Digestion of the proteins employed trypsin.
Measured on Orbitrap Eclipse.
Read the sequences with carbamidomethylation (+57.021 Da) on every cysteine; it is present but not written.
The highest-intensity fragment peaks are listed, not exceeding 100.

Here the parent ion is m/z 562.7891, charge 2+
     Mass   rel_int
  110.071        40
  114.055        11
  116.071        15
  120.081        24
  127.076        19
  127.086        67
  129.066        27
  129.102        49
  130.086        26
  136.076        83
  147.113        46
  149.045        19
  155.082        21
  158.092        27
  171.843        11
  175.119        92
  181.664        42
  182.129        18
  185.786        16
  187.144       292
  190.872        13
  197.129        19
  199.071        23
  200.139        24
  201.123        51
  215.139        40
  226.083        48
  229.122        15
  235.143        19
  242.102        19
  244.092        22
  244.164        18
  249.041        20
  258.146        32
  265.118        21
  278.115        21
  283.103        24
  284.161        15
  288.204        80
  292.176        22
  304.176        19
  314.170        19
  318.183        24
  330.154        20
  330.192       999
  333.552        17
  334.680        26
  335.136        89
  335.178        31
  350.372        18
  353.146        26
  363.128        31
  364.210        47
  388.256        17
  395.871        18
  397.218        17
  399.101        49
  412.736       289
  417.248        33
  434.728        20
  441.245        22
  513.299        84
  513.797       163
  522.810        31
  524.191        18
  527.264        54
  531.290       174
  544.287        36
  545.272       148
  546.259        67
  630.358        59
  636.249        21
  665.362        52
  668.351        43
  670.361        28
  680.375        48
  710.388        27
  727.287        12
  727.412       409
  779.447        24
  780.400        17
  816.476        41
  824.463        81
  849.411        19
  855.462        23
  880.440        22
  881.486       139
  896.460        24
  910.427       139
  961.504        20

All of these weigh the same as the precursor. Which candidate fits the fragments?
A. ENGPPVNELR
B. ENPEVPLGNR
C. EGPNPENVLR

Best fit: A

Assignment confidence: almost certain, 99%
Marked peaks: 727.412 = y6 | 412.736 = y7 2+ | 531.290 = y4 | 881.486 = y8 | 175.119 = y1 | 824.463 = y7 | 288.204 = y2 | 630.358 = y5 | 226.083 = b2-H2O | 364.210 = y6 2+ | 417.248 = y3 | 710.388 = y6-NH3 | 158.092 = y1-NH3 | 283.103 = b3-H2O | 441.245 = y8 2+ | 244.092 = b2